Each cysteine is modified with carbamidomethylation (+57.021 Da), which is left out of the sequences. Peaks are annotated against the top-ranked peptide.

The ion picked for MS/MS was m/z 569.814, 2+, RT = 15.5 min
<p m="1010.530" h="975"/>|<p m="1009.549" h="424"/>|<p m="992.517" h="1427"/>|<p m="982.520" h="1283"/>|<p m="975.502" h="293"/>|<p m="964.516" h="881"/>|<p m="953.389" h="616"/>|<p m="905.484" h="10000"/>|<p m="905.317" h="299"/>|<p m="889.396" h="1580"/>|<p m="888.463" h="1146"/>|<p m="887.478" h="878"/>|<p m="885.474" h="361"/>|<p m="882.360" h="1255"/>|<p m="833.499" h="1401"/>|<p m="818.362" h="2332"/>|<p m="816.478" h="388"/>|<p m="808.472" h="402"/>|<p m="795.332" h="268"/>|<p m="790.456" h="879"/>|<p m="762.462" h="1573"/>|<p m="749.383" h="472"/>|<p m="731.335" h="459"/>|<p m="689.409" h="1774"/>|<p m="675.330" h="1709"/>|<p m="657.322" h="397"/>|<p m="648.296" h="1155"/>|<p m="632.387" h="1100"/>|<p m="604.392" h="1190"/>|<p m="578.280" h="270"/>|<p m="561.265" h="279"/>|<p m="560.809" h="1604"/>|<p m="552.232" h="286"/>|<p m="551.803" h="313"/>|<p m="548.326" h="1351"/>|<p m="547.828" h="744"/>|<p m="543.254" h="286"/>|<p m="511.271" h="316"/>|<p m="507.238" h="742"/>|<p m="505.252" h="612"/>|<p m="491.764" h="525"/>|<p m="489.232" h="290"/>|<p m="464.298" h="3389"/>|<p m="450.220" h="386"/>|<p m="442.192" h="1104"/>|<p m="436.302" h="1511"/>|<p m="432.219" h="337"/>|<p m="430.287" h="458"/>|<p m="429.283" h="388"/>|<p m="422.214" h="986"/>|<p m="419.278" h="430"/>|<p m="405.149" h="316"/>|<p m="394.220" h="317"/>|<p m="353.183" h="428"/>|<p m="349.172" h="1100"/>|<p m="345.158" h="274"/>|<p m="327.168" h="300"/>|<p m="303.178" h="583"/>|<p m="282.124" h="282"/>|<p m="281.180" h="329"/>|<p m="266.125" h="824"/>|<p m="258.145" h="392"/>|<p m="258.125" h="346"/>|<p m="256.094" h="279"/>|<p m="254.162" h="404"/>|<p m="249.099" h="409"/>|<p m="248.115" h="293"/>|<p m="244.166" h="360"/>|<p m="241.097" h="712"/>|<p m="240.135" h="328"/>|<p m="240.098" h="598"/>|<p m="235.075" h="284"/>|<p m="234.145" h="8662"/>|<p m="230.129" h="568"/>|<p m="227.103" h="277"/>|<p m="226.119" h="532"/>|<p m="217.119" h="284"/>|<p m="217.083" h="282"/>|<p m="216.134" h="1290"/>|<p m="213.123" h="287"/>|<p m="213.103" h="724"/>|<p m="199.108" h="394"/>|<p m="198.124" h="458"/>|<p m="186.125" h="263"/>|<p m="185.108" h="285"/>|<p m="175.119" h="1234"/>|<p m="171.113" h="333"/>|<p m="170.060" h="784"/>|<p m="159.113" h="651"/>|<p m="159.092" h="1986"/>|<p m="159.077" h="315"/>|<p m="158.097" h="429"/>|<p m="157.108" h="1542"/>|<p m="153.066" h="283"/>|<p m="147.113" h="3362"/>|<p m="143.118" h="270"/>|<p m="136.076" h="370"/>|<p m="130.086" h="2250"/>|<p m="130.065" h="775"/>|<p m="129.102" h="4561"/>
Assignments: 129.10: y1-H2O, 130.09: y1-NH3, 147.11: y1, 159.08: internal GT, 216.13: y2-H2O, 217.08: internal TN(+0.98), 217.12: y2-NH3, 226.12: internal PAG, 234.15: y2, 254.16: b2, 281.18: b5²⁺, 327.17: internal PAGT, 349.17: y3, 436.30: a4, 442.19: internal PAGTN(+0.98), 450.22: y4, 464.30: b4, 489.23: y5-H2O, 491.76: y10²⁺, 507.24: y5, 560.81: p-H2O²⁺, 578.28: y6, 604.39: a6, 632.39: b6, 657.32: y7-H2O, 675.33: y7, 689.41: b7, 762.46: a8, 790.46: b8, 885.47: y9, 887.48: b9-H2O, 888.46: b9-NH3, 905.48: b9, 964.52: y10-H2O, 982.52: y10, 992.52: b10
Candidates:
1. RPPLPAGTN(+0.98)SK - secure
Modified residues: deamidation on N9
Monoisotopic mass: 1137.6142 Da
Share of listed intensity explained: 60%
Measured neutral mass: 1137.613 Da
Order not fixed by the main ion series: P3-L4

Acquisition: Species of origin: Homo sapiens. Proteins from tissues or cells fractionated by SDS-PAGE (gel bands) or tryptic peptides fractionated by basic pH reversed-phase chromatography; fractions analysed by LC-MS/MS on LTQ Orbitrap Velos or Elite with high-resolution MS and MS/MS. MS/MS fragmentation: HCD.